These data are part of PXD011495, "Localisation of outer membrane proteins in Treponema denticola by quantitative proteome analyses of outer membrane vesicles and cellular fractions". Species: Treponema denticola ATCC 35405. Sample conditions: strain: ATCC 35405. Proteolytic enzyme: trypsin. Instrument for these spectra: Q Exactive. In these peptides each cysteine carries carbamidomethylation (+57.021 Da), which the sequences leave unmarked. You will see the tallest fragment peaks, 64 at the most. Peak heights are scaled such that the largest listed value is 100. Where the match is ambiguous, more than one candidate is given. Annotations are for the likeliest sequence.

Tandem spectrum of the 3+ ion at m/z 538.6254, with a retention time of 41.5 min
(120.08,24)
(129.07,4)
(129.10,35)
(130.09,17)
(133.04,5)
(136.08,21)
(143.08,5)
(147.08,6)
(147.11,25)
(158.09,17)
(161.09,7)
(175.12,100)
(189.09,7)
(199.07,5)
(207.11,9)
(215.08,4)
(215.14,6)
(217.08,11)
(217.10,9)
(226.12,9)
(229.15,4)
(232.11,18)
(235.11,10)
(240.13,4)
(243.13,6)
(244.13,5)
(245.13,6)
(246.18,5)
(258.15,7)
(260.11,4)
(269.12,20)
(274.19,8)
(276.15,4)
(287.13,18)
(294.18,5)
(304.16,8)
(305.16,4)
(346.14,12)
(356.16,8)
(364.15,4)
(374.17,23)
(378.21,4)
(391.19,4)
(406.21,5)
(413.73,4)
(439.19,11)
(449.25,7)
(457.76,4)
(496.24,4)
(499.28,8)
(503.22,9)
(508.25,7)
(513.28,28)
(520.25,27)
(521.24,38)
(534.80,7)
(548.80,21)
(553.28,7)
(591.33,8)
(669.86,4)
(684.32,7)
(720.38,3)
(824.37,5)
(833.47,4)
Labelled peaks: 147.11 = y1 +K, 276.15 = y2 +E, 378.21 = b6^2, 413.73 = b7^2 +A, 449.25 = b8^2 +A, 513.28 = b9^2 +Q, 548.80 = b10^2 +A, 669.86 = b12^2 +LE, 129.10 = y1-H2O, 130.09 = y1-NH3, 258.15 = y2-H2O, 720.38 = y13-H2O^2
ID: RRLEAEAAQALEEK
P(correct): 0.99
Competing matches: none close
Modifications: none
Elemental formula: C67H116N22O24
Precursor error: +0.7 ppm
Matched intensity: 21%
Bond coverage: 7 of 13
Protein match: DNA-directed RNA polymerase subunit beta' (rpoC, Q73JJ8)
Protein positions: 1399-1412
Order not fixed by the main ion series: R1-E6, L11-E12